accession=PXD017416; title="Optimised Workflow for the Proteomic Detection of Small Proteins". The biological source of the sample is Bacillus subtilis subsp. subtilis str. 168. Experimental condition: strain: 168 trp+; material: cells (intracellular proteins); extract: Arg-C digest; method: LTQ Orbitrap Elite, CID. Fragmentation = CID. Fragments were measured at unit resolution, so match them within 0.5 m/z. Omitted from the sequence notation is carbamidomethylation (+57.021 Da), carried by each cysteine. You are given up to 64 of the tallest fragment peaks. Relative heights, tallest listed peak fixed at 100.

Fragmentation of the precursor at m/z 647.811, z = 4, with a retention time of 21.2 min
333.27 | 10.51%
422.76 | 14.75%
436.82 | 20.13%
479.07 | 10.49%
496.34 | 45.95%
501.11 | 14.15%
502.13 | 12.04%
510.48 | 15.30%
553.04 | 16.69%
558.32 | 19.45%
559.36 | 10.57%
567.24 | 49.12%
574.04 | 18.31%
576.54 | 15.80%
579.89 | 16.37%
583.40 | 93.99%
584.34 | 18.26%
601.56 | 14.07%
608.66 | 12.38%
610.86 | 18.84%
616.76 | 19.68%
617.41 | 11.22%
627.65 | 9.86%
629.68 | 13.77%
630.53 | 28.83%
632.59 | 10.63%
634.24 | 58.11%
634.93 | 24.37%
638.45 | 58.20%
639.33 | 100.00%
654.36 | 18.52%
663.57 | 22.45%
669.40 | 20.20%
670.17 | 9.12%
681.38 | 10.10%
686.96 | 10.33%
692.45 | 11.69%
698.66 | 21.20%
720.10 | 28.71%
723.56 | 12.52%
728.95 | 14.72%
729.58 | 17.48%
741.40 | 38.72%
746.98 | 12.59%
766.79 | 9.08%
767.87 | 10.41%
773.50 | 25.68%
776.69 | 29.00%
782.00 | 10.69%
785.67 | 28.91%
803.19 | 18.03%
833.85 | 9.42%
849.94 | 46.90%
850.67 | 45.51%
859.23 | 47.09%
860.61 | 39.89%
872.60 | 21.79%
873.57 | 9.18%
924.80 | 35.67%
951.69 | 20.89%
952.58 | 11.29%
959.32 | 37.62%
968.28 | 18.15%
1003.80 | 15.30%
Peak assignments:
* 333.27 = y3+
* 436.82 = b8++
* 496.34 = y4+
* 510.48 = b9++
* 583.40 = y5+
* 584.34 = y5+ M+1
* 617.41 = b11++
* 654.36 = y6+
* 728.95 = y13++
* 741.40 = y7+
* 773.50 = b7+
* 785.67 = y14++
* 803.19 = b14++
* 859.23 = y15++
* 860.61 = b15++
* 872.60 = b8+
* 873.57 = b8+ M+1
* 924.80 = b16++
* 968.28 = b17++
* 1003.80 = b18++
Potential peptides:
* TKGNENEVFLTKENDQSASYSAR (prob. 0.99)
Backbone bonds with an ion: 12 of 22 | Protein: Serine protease Do-like HtrA (htrA, O34358) | Organism: Bacillus subtilis | Order not shown by the fragments: T1-E7, K12-N14, S21-R23